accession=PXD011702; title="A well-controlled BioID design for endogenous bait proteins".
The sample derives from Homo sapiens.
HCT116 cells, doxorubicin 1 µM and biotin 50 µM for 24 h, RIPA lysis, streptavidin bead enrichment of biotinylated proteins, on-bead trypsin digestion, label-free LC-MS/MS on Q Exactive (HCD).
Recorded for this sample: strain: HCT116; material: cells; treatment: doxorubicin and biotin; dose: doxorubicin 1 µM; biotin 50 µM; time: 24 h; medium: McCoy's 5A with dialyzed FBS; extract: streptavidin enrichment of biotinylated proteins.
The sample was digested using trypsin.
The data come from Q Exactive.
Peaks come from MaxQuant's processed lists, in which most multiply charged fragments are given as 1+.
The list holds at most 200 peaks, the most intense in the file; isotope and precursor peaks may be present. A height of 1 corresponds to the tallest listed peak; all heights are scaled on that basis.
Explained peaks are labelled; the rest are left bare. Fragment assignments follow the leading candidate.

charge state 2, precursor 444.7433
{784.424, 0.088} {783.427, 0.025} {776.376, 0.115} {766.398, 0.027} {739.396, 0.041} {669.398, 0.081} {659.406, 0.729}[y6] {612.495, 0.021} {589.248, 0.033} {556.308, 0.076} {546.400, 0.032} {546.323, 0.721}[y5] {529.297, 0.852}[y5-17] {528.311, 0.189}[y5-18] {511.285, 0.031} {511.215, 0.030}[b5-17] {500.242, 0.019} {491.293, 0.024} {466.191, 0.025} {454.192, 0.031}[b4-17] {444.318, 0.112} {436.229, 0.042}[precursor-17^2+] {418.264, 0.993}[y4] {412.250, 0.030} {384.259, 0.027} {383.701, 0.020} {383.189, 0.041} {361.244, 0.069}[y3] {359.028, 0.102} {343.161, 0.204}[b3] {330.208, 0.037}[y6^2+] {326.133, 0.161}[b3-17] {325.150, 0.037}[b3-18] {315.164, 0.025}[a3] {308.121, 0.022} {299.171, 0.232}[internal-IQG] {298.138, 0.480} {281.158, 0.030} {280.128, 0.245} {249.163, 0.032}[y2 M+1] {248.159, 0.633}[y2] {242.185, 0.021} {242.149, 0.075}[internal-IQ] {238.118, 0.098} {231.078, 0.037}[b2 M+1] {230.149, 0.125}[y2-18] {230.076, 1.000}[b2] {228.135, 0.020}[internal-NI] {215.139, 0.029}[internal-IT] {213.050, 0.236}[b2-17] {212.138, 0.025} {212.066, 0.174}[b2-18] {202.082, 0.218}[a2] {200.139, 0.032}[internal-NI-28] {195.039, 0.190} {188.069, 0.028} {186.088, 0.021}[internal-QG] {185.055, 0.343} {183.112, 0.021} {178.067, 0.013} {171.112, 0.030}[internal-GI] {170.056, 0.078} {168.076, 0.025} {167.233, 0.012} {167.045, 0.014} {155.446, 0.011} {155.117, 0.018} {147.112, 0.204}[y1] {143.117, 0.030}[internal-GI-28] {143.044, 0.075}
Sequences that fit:
#1 DNIQGITK (confidence 99%)
Theoretical neutral mass: 887.4712 Da
Precursor error: +0.9 ppm
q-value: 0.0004
Neutral mass: 887.472 Da
Residues whose order the peaks leave open: D1-N2